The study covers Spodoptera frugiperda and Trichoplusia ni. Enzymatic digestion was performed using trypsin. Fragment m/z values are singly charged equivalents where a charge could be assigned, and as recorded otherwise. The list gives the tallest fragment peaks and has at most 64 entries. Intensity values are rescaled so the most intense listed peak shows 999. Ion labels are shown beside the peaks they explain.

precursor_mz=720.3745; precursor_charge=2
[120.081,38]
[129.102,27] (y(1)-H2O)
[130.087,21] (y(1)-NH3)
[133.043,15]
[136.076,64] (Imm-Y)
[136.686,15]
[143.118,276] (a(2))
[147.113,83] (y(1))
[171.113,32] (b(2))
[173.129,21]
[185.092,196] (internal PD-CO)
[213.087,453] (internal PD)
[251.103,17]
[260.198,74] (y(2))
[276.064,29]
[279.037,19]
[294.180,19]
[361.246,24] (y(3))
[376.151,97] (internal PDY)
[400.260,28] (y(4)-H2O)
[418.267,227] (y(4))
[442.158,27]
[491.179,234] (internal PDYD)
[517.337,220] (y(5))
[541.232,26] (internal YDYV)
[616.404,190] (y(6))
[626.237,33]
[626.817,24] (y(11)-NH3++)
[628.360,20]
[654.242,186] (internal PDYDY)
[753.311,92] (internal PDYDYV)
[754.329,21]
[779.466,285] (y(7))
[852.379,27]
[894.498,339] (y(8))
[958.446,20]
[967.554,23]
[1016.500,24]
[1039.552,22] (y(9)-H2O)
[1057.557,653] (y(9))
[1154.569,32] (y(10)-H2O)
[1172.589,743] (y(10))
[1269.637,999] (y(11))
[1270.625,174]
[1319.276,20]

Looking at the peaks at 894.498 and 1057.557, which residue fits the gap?
The interval measures 163.059 and matches tyrosine (Y), residue mass 163.063.

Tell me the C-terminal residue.
Lysine, symbol K.

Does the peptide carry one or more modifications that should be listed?
No.

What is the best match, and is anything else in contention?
{"GIPDYDYVVGTLK": "very high"}

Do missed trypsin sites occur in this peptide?
No, none.